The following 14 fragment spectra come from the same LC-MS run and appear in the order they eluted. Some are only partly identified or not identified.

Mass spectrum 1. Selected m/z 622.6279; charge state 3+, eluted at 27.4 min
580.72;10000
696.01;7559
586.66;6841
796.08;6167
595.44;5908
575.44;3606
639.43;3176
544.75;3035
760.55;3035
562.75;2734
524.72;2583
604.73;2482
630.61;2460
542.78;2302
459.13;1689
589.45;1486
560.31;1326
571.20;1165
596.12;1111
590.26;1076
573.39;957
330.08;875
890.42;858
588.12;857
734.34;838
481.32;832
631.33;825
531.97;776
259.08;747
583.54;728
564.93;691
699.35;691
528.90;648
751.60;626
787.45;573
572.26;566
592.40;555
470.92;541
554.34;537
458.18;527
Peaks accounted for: 734.34 y6 | 890.42 y8 +GV | 481.32 y9^2 +A | 531.97 y10^2 +T | 575.44 y11^2 +S | 639.43 y12^2 +Q | 696.01 y13^2 +I | 760.55 y14^2 +E | 796.08 y15^2 +A | 589.45 b5 | 588.12 y5-H2O | 259.08 b2-NH3 | 330.08 b3-NH3 | 458.18 b4-H2O | 459.13 b4-NH3 | 571.20 b5-H2O | 699.35 b6-H2O
Interpretation: QM(ox)AEIQSTAGVKPS(fo)C(cam)SK (0.45); or QM(ox)AEIQSTAGVKPSC(cam)S(fo)K (0.45)
Localization is not certain.
Protein match: Neurexin-1 (Nrxn1, Q9CS84)
Position in protein: 665-681
Organism: Mus musculus
Neutral mass: 1864.862 Da

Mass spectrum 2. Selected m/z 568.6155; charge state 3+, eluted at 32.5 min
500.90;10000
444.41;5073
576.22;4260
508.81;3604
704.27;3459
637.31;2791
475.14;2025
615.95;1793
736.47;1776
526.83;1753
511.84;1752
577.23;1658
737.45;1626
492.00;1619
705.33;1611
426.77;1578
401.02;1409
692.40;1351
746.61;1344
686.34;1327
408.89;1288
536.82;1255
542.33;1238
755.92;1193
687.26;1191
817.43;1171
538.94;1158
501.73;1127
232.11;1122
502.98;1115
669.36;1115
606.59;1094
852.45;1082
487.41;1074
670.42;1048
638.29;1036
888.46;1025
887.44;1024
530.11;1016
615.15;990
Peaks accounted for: 232.11 y2 +GR | 475.14 y4 +QN(deam) | 576.22 y5 +T | 704.27 y6 +Q | 817.43 y7 +L | 888.46 y8 +A | 669.36 b6 | 408.89 b7^2 +F | 887.44 b8 +A | 444.41 b8^2 | 500.90 b9^2 +L | 615.15 b11^2 +QT | 577.23 y5 13C | 705.33 y6 13C
Interpretation: GHHHLSFALQTQN(deam)GR (0.95)
Bonds covered: 7 of 14
Neutral mass: 1702.825 Da

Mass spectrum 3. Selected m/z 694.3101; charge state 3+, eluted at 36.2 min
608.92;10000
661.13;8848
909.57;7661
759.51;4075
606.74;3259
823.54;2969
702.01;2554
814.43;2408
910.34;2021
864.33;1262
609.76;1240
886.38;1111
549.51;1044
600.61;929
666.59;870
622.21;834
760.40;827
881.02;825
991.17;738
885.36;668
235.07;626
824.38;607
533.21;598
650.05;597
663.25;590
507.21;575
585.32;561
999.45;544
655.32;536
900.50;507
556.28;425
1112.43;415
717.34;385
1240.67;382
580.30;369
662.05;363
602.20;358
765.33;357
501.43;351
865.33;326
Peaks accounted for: 507.21 y4 | 580.30 y9^2 | 608.92 y10^2 +G | 666.59 y11^2 +D | 702.01 y12^2 +A | 759.51 y13^2 +D | 823.54 y14^2 +K | 549.51 y14^3 | 881.02 y15^2 +D | 909.57 y16^2 +G | 606.74 y16^3 | 991.17 y17^2 +Y | 661.13 y17^3 | 864.33 b8 | 814.43 y14-H2O^2 | 900.50 y16-H2O^2 | 235.07 a2 | 600.61 y10-NH3^2 or y16-H2O^3 | 865.33 b8 13C
Interpretation: VYGDKDADGFYRGETC(cam)AR as its M+1 isotope (0.99)
Bonds covered: 10 of 17
Neutral mass: 2079.908 Da (M+1 peak)

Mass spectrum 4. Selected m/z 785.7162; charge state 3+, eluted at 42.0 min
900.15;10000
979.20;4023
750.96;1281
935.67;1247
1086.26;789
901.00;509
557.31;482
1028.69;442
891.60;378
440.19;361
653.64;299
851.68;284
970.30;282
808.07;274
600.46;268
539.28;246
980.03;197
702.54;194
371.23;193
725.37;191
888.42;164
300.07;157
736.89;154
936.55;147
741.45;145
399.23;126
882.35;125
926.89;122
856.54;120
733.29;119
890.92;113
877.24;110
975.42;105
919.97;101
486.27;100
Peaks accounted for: 750.96 y14^2 | 808.07 y16^2 +GG | 851.68 y17^2 +S | 900.15 y18^2 +P | 600.46 y18^3 | 935.67 y19^2 +A | 979.20 y20^2 +S | 1028.69 y21^2 +V | 1086.26 y22^2 +D | 557.31 b6
Interpretation: LADVSAPSGGPPPPHSPYSGPPS(fo)R (0.50); or LADVSAPSGGPPPPHSPYS(fo)GPPSR (0.20); or LADVSAPSGGPPPPHS(fo)PYSGPPSR (0.10)
Localization is not certain.
Neutral mass: 2354.127 Da

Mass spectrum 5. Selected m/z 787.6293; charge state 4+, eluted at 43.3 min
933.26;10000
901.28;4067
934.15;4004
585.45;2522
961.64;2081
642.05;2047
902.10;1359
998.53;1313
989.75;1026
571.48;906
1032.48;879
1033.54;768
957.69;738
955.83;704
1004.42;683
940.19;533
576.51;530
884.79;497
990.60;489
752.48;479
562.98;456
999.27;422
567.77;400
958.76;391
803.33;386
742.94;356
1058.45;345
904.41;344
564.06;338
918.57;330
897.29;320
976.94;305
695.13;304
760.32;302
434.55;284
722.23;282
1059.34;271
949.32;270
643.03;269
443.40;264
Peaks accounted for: 933.26 y17^2 | 989.75 y18^2 +L | 803.33 b7 | 904.41 b8 +T | 1032.48 b9 +Q | 585.45 b10^2 +H | 642.05 b11^2 +L | 901.28 b25-H2O^3
Interpretation: HQETYGSTQHLPYSEVVTSAPGTM(ox)TRPR as its M+1 isotope (0.85); or HQETYGSTQHLPYSEVVTSAP(ox)GTMTRPR as its M+1 isotope (0.05)
Localization is not certain.
Bonds covered: 5 of 27
Neutral mass: 3146.488 Da (M+1 peak)

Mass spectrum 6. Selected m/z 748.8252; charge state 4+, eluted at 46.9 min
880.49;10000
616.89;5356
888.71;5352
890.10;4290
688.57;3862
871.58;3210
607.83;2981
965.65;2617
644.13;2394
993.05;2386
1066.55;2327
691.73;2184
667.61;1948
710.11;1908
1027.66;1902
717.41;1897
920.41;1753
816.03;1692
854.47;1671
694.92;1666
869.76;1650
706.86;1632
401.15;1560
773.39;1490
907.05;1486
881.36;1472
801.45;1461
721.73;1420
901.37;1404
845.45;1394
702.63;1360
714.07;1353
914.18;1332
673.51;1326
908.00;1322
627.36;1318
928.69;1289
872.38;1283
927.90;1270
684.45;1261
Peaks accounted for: 644.13 y6 | 773.39 y7 +E | 920.41 y8 +F | 616.89 y12^2 | 890.10 y26^3 | 816.03 b16^2 | 880.49 b17^2 +E | 993.05 b20^2 +PAG | 888.71 b26^3 | 627.36 y6-NH3 | 871.58 b17-H2O^2 | 1027.66 b21-H2O^2
Interpretation: EHGNSVC(cam)FKVDGGGGEEPAGSFEDAEGPR as its M+1 isotope (0.90)
Bonds covered: 8 of 28
Neutral mass: 2991.272 Da (M+1 peak)

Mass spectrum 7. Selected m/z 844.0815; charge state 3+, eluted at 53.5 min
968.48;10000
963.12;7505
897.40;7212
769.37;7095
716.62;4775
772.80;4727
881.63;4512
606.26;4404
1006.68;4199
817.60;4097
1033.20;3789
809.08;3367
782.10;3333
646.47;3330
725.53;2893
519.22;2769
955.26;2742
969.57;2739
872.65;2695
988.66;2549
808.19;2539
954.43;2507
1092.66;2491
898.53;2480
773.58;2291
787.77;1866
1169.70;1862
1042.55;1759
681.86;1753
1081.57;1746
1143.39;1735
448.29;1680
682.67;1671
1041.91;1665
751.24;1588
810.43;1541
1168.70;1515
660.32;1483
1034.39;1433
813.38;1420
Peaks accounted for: 448.29 y4 | 519.22 y5 +A | 606.26 y6 +S | 769.37 y7 +Y | 897.40 y8 +Q | 968.48 y9 +A | 1081.57 y10 +L | 1168.70 y11 +S | 660.32 b6 | 646.47 b12^2 | 681.86 b13^2 +A | 725.53 b14^2 +S | 782.10 b15^2 +L | 817.60 b16^2 +A | 881.63 b17^2 +Q | 963.12 b18^2 +Y | 1006.68 b19^2 +S | 1041.91 b20^2 +A | 1092.66 b21^2 +T | 1143.39 b22^2 +T | 751.24 y7-H2O | 772.80 b15-H2O^2 | 1033.20 b20-H2O^2 | 1169.70 b23-H2O^2 | 813.38 b8-NH3 or y15-H2O^2 | 954.43 b18-NH3^2 or b18-H2O^2 | 898.53 y8 13C | 969.57 y9 13C
Interpretation: YGPR(me)GDAVGFQEASLAQYSATTAR (0.70); or YGPRGD(me)AVGFQEASLAQYSATTAR (0.10)
Localization is not certain.
Neutral mass: 2529.223 Da

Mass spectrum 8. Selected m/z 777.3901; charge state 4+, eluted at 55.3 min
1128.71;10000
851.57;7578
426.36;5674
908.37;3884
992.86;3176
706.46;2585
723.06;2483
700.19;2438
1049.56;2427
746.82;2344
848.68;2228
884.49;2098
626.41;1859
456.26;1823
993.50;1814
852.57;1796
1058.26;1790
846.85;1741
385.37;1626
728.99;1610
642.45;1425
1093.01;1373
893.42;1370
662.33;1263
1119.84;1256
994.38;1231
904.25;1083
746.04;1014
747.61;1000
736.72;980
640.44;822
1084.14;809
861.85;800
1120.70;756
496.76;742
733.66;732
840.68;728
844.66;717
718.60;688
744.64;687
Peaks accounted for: 385.37 y3 +PLR | 456.26 y4 +A | 626.41 y6 +GL | 851.57 y8 +PQ | 426.36 y8^2 | 848.68 y17^2 | 1058.26 y20^2 +QYQ | 893.42 b10 | 496.76 b11^2 +V | 642.45 b13^2 +QY | 706.46 b14^2 +Q | 992.86 b20^2 | 1093.01 b22^2 +LS | 1128.71 b23^2 +A | 908.37 b28^3 | 746.04 b15-H2O^2 | 1084.14 b22-H2O^2 | 852.57 y8 13C
Interpretation: (fo)-HGSGSGGPDLVQYQPQHGPGLSAPQGLAPLR (0.15); or HGS(fo)GSGGPDLVQYQPQHGPGLSAPQGLAPLR (0.10); or HGSGS(fo)GGPDLVQYQPQHGPGLSAPQGLAPLR (0.10)
Localization is not certain.
Neutral mass: 3105.531 Da

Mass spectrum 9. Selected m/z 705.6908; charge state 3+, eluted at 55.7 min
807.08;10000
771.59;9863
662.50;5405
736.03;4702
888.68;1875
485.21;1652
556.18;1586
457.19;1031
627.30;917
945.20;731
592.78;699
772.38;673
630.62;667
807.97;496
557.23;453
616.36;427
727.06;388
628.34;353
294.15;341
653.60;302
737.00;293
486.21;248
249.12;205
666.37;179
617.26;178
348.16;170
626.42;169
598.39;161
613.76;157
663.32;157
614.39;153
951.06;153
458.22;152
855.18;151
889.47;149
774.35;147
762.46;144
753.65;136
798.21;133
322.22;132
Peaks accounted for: 616.36 y5 | 662.50 y12^2 | 736.03 y13^2 +F | 771.59 y14^2 +A | 807.08 y15^2 +A | 888.68 y16^2 +Y | 592.78 y16^3 | 945.20 y17^2 +L | 630.62 y17^3 | 727.06 y13-H2O^2 | 556.18 b5-H2O | 627.30 b6-H2O | 485.21 b4-H2O or y13-H2O^3 | 557.23 b5-H2O 13C | 617.26 y5 13C | 628.34 b6-H2O 13C
Interpretation: EPLYAAFPGSHLTN(deam)GDLRR (0.75)
Neutral mass: 2114.051 Da

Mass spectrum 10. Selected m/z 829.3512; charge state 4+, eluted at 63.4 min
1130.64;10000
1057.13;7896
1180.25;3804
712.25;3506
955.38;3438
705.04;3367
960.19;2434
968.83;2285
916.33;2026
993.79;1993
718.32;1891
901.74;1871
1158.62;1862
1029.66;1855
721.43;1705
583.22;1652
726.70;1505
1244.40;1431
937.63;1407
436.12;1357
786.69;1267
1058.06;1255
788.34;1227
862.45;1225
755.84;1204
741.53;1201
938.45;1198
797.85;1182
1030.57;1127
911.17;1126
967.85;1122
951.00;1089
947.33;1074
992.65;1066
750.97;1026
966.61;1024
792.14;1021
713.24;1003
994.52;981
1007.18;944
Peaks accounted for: 436.12 y3 +TC(cam)R | 583.22 y4 +F | 712.25 y5 +E | 955.38 y7 +QD | 1007.18 b8 | 992.65 b16^2 | 1057.13 b17^2 +E | 705.04 b17^3 | 1130.64 b18^2 +F | 1180.25 b19^2 +V | 1244.40 b20^2 +Q | 911.17 b22^3 +DE | 960.19 b23^3 +F | 797.85 b13-H2O^2 | 713.24 y5 13C
Interpretation: KGEVSC(cam)C(cam)WIC(cam)TAC(cam)KENEFVQDEFTC(cam)R as its M+1 isotope (0.98)
Bonds covered: 9 of 25
Neutral mass: 3313.376 Da (M+1 peak)

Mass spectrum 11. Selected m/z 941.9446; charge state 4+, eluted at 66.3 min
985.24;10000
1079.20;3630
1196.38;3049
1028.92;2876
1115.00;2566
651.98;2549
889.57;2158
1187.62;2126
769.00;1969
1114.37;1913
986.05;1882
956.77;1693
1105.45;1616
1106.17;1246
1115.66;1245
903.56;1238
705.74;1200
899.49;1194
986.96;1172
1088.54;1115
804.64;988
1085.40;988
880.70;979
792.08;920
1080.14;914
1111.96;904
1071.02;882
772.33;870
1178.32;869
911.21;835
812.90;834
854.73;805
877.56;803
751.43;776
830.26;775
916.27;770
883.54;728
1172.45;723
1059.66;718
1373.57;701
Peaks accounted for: 956.77 y17^2 | 985.24 y18^2 +G | 1028.92 y19^2 +S | 1079.20 y20^2 +T | 1115.00 y21^2 +A | 1196.38 y22^2 +Y | 1172.45 y11-NH3 | 772.33 b7-NH3 | 899.49 b8-H2O | 889.57 b17-H2O^2 or a8
Interpretation: TLSMENIQSLNAAYATSGPM(ox)YLSDHEGVASTTYPK as its M+1 isotope (0.60)
Neutral mass: 3763.749 Da (M+1 peak)

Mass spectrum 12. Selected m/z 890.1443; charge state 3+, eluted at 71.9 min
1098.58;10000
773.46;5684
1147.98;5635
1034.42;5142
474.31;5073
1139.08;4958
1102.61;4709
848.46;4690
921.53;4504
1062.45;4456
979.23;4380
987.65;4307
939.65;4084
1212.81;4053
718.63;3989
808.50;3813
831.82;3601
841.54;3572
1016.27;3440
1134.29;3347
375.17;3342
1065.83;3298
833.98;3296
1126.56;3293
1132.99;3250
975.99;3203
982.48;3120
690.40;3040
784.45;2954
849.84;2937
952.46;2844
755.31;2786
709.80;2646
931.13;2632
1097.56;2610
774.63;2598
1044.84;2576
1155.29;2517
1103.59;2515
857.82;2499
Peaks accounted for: 375.17 y3 +EAR | 474.31 y4 +V | 773.46 y7 +S(fo)LA | 1102.61 y10 +DLT | 931.13 y17^2 | 808.50 b8 | 921.53 b9 +I | 690.40 b13^2 | 718.63 b14^2 +G | 841.54 b16^2 +MD | 1062.45 b20^2 | 1098.58 b21^2 +A | 1147.98 b22^2 +V | 987.65 y9 or y18^2 | 774.63 y7 13C | 1103.59 y10 13C
Interpretation: TAVKPTPIILTDQGMDLTS(fo)LAVEAR (0.85)
Bonds covered: 10 of 24
Neutral mass: 2667.411 Da

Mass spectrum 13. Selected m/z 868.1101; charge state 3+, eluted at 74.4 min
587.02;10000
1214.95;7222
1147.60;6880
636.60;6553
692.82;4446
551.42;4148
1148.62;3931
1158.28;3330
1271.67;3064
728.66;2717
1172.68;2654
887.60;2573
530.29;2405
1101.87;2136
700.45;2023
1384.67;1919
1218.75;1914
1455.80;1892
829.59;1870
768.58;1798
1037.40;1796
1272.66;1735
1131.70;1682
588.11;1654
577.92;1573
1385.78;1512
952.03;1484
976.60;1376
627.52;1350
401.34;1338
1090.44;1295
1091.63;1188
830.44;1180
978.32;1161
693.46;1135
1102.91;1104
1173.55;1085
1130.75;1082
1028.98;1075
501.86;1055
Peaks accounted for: 530.29 y4 | 700.45 y6 +LG | 829.59 y7 +E | 976.60 y8 +F | 1090.44 y9 +N | 1147.60 y10 +G | 1218.75 y11 +A | 501.86 b9^2 | 551.42 b10^2 +V | 1172.68 b11 +A | 1271.67 b12 +V | 636.60 b12^2 | 1384.67 b13 +I | 692.82 b13^2 | 1455.80 b14 +A | 728.66 b14^2 | 887.60 b17^2 +GNF | 952.03 b18^2 +E | 1158.28 b22^2 | 1214.95 b23^2 +I | 978.32 y18-H2O^2 | 627.52 b12-H2O^2 | 401.34 y3 or b4 | 587.02 b11^2 or y5 | 1037.40 b20^2 or y19^2 | 1101.87 y20^2 or b21^2 | 830.44 y7 13C | 1148.62 y10 13C | 1173.55 b11 13C | 1272.66 b12 13C | 1385.78 b13 13C
Interpretation: NNN(deam)GQTPFQVAVIAGNFELGELIR (0.70); or NN(deam)NGQTPFQVAVIAGNFELGELIR (0.15); or N(deam)NNGQTPFQVAVIAGNFELGELIR (0.10)
Localization is not certain.
Neutral mass: 2601.308 Da

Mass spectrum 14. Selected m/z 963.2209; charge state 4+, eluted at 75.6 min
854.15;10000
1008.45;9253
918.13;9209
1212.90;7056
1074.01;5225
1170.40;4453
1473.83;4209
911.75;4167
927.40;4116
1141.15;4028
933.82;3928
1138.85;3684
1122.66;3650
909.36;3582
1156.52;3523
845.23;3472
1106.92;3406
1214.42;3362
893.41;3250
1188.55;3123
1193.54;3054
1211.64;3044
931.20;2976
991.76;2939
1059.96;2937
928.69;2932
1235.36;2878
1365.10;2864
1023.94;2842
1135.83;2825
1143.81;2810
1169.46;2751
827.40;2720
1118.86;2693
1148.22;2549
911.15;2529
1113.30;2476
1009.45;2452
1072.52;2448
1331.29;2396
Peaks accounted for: 893.41 y8 | 1008.45 y9 +D | 918.13 y16^2 | 1023.94 y18^2 +VL | 1138.85 y20^2 +DN | 1331.29 y24^2 | 1188.55 b13 | 845.23 b18^2 | 1365.10 b27^2 | 1009.45 y9 13C
Interpretation: GTGNVPASAC(cam)SSVAQDADNVLQPIM(ox)DLLDSNLTLFAK as its M+1 isotope (0.45); or GTGNVPASAC(cam)SSVAQDADN(deam)VLQPIM(ox)DLLDSNLTLFAK (0.10)
The 1 Da shift has two readings: isotope or deamidation.
Neutral mass: 3848.854 Da (M+1 peak)

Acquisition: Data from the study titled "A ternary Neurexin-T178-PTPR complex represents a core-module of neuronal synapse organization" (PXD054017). Species listed for the study: Mus musculus and Rattus norvegicus. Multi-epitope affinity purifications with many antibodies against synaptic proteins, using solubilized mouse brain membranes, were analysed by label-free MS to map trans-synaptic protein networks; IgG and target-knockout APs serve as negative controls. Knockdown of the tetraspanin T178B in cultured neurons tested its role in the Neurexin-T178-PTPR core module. Sample details: material: brain membrane fraction; treatment: affinity purification with anti-NRX1A; method: Orbitrap Elite, CID top10. enzyme=trypsin. Tandem mass spectra were obtained by CID. MS2 resolution: low (0.5 m/z tolerance).